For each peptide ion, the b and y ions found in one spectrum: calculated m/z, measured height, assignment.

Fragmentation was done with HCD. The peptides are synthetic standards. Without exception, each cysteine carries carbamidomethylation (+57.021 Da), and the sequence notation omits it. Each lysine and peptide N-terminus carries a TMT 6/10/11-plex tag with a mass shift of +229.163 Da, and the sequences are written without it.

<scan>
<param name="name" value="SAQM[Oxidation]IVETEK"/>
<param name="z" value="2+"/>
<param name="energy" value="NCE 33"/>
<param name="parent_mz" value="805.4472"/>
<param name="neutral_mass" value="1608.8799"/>
<peaks>
  <ion mz="317.202" intensity="0.63" ann="b_1"/>
  <ion mz="376.276" intensity="1.00" ann="y_1"/>
  <ion mz="388.239" intensity="0.63" ann="b_2"/>
  <ion mz="505.318" intensity="0.33" ann="y_2"/>
  <ion mz="516.298" intensity="0.89" ann="b_3"/>
  <ion mz="606.366" intensity="0.87" ann="y_3"/>
  <ion mz="663.333" intensity="0.39" ann="b_4"/>
  <ion mz="735.409" intensity="0.85" ann="y_4"/>
  <ion mz="776.417" intensity="0.35" ann="b_5"/>
  <ion mz="834.477" intensity="0.96" ann="y_5"/>
  <ion mz="875.486" intensity="0.23" ann="b_6"/>
  <ion mz="947.561" intensity="0.50" ann="y_6"/>
  <ion mz="1004.528" intensity="0.23" ann="b_7"/>
  <ion mz="1094.596" intensity="0.07" ann="y_7"/>
  <ion mz="1234.619" intensity="0.16" ann="b_9"/>
  <ion mz="1293.692" intensity="0.05" ann="y_9"/>
</peaks>
</scan>

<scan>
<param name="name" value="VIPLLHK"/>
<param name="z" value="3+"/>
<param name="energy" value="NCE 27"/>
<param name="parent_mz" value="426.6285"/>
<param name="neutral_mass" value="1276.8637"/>
<peaks>
  <ion mz="257.171" intensity="1.00" ann="y_2(2+)"/>
  <ion mz="313.713" intensity="0.22" ann="y_3(2+)"/>
  <ion mz="329.239" intensity="0.06" ann="b_1"/>
  <ion mz="376.276" intensity="0.53" ann="y_1"/>
  <ion mz="418.781" intensity="0.07" ann="y_5(2+)"/>
  <ion mz="442.323" intensity="0.53" ann="b_2"/>
  <ion mz="451.805" intensity="0.07" ann="b_6(2+)"/>
  <ion mz="475.323" intensity="0.02" ann="y_6(2+)"/>
  <ion mz="513.335" intensity="0.71" ann="y_2"/>
  <ion mz="539.375" intensity="0.03" ann="b_3"/>
  <ion mz="626.419" intensity="0.14" ann="y_3"/>
  <ion mz="652.460" intensity="0.62" ann="b_4"/>
  <ion mz="739.503" intensity="0.02" ann="y_4"/>
  <ion mz="765.544" intensity="0.35" ann="b_5"/>
</peaks>
</scan>

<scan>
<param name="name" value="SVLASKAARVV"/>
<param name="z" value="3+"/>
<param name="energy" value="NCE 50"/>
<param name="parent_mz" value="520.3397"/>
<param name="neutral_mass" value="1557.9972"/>
<peaks>
  <ion mz="118.086" intensity="0.07" ann="y_1"/>
  <ion mz="217.155" intensity="0.04" ann="y_2"/>
  <ion mz="317.202" intensity="0.75" ann="b_1"/>
  <ion mz="373.256" intensity="0.08" ann="y_3"/>
  <ion mz="416.271" intensity="1.00" ann="b_2"/>
  <ion mz="444.293" intensity="0.13" ann="y_4"/>
  <ion mz="515.330" intensity="0.14" ann="y_5"/>
  <ion mz="515.832" intensity="0.07" ann="y_8(2+)"/>
  <ion mz="522.845" intensity="0.65" ann="b_6(2+)"/>
  <ion mz="529.355" intensity="0.69" ann="b_3"/>
  <ion mz="558.363" intensity="0.27" ann="b_7(2+)"/>
  <ion mz="572.374" intensity="0.11" ann="y_9(2+)"/>
  <ion mz="593.882" intensity="0.18" ann="b_8(2+)"/>
  <ion mz="600.392" intensity="0.40" ann="b_4"/>
  <ion mz="687.424" intensity="0.17" ann="b_5"/>
  <ion mz="959.620" intensity="0.07" ann="y_7"/>
  <ion mz="1030.657" intensity="0.11" ann="y_8"/>
  <ion mz="1143.741" intensity="0.08" ann="y_9"/>
</peaks>
</scan>

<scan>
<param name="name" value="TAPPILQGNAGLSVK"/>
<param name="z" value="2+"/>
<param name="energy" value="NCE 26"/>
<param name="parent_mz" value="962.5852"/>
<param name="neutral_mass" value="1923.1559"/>
<peaks>
  <ion mz="331.218" intensity="0.14" ann="b_1"/>
  <ion mz="376.276" intensity="0.25" ann="y_1"/>
  <ion mz="402.255" intensity="0.88" ann="b_2"/>
  <ion mz="475.344" intensity="0.07" ann="y_2"/>
  <ion mz="499.308" intensity="0.06" ann="b_3"/>
  <ion mz="562.376" intensity="0.12" ann="y_3"/>
  <ion mz="709.445" intensity="0.13" ann="b_5"/>
  <ion mz="713.435" intensity="0.02" ann="y_12(2+)"/>
  <ion mz="732.482" intensity="0.09" ann="y_5"/>
  <ion mz="761.961" intensity="1.00" ann="y_13(2+)"/>
  <ion mz="797.480" intensity="0.14" ann="y_14(2+)"/>
  <ion mz="803.519" intensity="0.04" ann="y_6"/>
  <ion mz="822.529" intensity="0.13" ann="b_6"/>
  <ion mz="917.562" intensity="0.03" ann="y_7"/>
  <ion mz="950.587" intensity="0.09" ann="b_7"/>
  <ion mz="974.583" intensity="0.16" ann="y_8"/>
  <ion mz="1102.642" intensity="0.10" ann="y_9"/>
  <ion mz="1121.652" intensity="0.02" ann="b_9"/>
  <ion mz="1192.689" intensity="0.04" ann="b_10"/>
  <ion mz="1215.726" intensity="0.06" ann="y_10"/>
  <ion mz="1362.794" intensity="0.02" ann="b_12"/>
  <ion mz="1425.863" intensity="0.02" ann="y_12"/>
  <ion mz="1522.915" intensity="0.14" ann="y_13"/>
</peaks>
</scan>

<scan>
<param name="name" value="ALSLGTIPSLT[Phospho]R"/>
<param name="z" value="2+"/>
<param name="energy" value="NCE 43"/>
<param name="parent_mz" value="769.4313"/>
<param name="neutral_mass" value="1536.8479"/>
<peaks>
  <ion mz="175.119" intensity="0.52" ann="y_1"/>
  <ion mz="301.207" intensity="1.00" ann="b_1"/>
  <ion mz="414.291" intensity="0.52" ann="b_2"/>
  <ion mz="501.323" intensity="0.63" ann="b_3"/>
  <ion mz="614.407" intensity="0.24" ann="b_4"/>
  <ion mz="671.429" intensity="0.48" ann="b_5"/>
  <ion mz="772.477" intensity="0.74" ann="b_6"/>
  <ion mz="885.561" intensity="0.17" ann="b_7"/>
</peaks>
</scan>

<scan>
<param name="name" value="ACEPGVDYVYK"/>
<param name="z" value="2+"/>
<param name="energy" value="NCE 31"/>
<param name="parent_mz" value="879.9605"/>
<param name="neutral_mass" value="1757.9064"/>
<peaks>
  <ion mz="301.207" intensity="0.23" ann="b_1"/>
  <ion mz="376.276" intensity="0.36" ann="y_1"/>
  <ion mz="461.238" intensity="0.22" ann="b_2"/>
  <ion mz="539.339" intensity="0.44" ann="y_2"/>
  <ion mz="585.324" intensity="0.08" ann="y_8(2+)"/>
  <ion mz="590.281" intensity="1.00" ann="b_3"/>
  <ion mz="638.407" intensity="0.11" ann="y_3"/>
  <ion mz="687.333" intensity="0.06" ann="b_4"/>
  <ion mz="744.355" intensity="0.07" ann="b_5"/>
  <ion mz="801.471" intensity="0.67" ann="y_4"/>
  <ion mz="843.423" intensity="0.18" ann="b_6"/>
  <ion mz="916.498" intensity="0.23" ann="y_5"/>
  <ion mz="958.450" intensity="0.64" ann="b_7"/>
  <ion mz="1015.566" intensity="0.02" ann="y_6"/>
  <ion mz="1072.588" intensity="0.05" ann="y_7"/>
  <ion mz="1121.513" intensity="0.20" ann="b_8"/>
  <ion mz="1169.640" intensity="0.92" ann="y_8"/>
  <ion mz="1220.582" intensity="0.27" ann="b_9"/>
  <ion mz="1298.683" intensity="0.07" ann="y_9"/>
  <ion mz="1383.645" intensity="0.14" ann="b_10"/>
  <ion mz="1458.714" intensity="0.15" ann="y_10"/>
</peaks>
</scan>

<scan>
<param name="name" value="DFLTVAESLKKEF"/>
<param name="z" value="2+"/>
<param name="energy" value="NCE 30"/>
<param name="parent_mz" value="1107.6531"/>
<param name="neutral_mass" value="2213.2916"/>
<peaks>
  <ion mz="345.197" intensity="0.37" ann="b_1"/>
  <ion mz="492.266" intensity="0.30" ann="b_2"/>
  <ion mz="605.350" intensity="0.31" ann="b_3"/>
  <ion mz="652.387" intensity="0.21" ann="y_3"/>
  <ion mz="706.397" intensity="0.35" ann="b_4"/>
  <ion mz="754.958" intensity="0.10" ann="y_9(2+)"/>
  <ion mz="805.466" intensity="0.49" ann="b_5"/>
  <ion mz="876.503" intensity="0.29" ann="b_6"/>
  <ion mz="935.558" intensity="0.44" ann="y_12(2+)"/>
  <ion mz="960.592" intensity="0.36" ann="b_11(2+)"/>
  <ion mz="1005.545" intensity="0.35" ann="b_7"/>
  <ion mz="1009.645" intensity="0.19" ann="y_4"/>
  <ion mz="1025.114" intensity="1.00" ann="b_12(2+)"/>
  <ion mz="1209.761" intensity="0.32" ann="y_6"/>
  <ion mz="1338.803" intensity="0.21" ann="y_7"/>
  <ion mz="1409.840" intensity="0.34" ann="y_8"/>
  <ion mz="1508.909" intensity="0.15" ann="y_9"/>
  <ion mz="1609.957" intensity="0.15" ann="y_10"/>
</peaks>
</scan>